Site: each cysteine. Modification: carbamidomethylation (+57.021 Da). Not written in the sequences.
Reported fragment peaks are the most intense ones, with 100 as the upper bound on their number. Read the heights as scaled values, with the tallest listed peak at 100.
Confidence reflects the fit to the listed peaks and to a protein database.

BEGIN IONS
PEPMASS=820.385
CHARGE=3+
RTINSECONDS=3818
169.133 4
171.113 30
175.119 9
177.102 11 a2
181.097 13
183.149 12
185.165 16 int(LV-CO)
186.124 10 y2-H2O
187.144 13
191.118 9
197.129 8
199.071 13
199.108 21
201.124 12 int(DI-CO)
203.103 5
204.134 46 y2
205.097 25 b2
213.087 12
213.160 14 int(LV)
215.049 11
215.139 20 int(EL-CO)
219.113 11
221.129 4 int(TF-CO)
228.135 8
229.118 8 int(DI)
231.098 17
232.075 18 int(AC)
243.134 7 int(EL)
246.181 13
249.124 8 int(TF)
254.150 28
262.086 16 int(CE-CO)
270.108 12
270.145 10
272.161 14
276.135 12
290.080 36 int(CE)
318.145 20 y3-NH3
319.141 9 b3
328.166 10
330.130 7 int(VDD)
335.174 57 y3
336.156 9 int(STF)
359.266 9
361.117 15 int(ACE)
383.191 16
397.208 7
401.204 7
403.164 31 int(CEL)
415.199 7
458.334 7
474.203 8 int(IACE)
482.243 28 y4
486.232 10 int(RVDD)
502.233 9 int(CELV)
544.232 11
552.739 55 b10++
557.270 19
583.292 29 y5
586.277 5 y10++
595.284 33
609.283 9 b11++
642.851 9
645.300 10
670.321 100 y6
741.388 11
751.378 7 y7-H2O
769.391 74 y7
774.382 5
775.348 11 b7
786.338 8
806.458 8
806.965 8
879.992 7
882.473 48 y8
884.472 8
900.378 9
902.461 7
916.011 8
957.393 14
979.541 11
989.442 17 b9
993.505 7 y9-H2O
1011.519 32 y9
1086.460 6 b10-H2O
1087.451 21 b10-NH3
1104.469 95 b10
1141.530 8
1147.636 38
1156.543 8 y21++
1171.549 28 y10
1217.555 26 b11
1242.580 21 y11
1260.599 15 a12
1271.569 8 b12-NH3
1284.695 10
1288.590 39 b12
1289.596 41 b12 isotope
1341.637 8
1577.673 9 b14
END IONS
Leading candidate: FGNNDARVDDIACELVSTFMGK
Conf.: 99%
Elemental formula: C104H163N29O36S2 | Cleavages seen: 16 of 21 | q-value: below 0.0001 | Species: Aliivibrio salmonicida | Stretches of unproven order: N4-R7, V8-D9, G21-K22
Likely also present: GITEPTPTFSAAFGAAFLTLHPTQYAEVLVK (4+), giving b2 (171.11), y2 (246.18), b3 (272.16), y3 (359.27), b4 (401.20), y4 (458.33), y10 (1147.64), y11 (1284.70)

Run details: The biological source of the sample is Aliivibrio salmonicida LFI1238. Sample conditions: strain: LFI1238; medium: minimal medium with 1% beta-chitin as sole carbon source; time: mid-exponential phase. For digestion, trypsin was used. Acquisition details: instrument Q Exactive, fragmentation HCD.